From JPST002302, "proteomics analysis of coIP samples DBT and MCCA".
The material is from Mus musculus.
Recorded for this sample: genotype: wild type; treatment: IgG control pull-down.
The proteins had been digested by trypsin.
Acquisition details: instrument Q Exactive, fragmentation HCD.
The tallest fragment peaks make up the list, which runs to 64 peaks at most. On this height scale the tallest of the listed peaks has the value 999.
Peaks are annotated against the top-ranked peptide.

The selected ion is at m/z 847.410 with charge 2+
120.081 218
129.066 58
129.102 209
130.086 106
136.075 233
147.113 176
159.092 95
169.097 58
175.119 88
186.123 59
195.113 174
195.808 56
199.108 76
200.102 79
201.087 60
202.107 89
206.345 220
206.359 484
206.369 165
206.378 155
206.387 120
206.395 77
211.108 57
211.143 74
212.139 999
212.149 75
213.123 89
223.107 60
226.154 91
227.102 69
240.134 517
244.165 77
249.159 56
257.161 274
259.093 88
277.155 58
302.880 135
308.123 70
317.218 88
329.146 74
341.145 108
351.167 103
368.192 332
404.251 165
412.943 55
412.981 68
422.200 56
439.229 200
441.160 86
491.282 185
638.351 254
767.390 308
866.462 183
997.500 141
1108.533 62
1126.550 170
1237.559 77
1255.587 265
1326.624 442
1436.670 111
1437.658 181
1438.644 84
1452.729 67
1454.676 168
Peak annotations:
Imm-F: 120.08
y1-H2O: 129.10
y1-NH3: 130.09
y1: 147.11
internal QA: 200.10
internal AE: 201.09
a2: 212.14
b2-NH3: 223.11
b2: 240.13
internal EE: 259.09
y3: 317.22
internal QAE: 329.15
b3-NH3: 351.17
b3: 368.19
y4: 404.25
b4-NH3: 422.20
b4: 439.23
y5: 491.28
y6: 638.35
y7: 767.39
y8: 866.46
y9: 997.50
y10-H2O: 1108.53
y10: 1126.55
y11: 1255.59
y12: 1326.62
y13-H2O: 1436.67
y13-NH3: 1437.66
y13: 1454.68
What it could be:
  (+26.02)-NVQAEEMVEFSSGLK - 55%
  none of these - 45%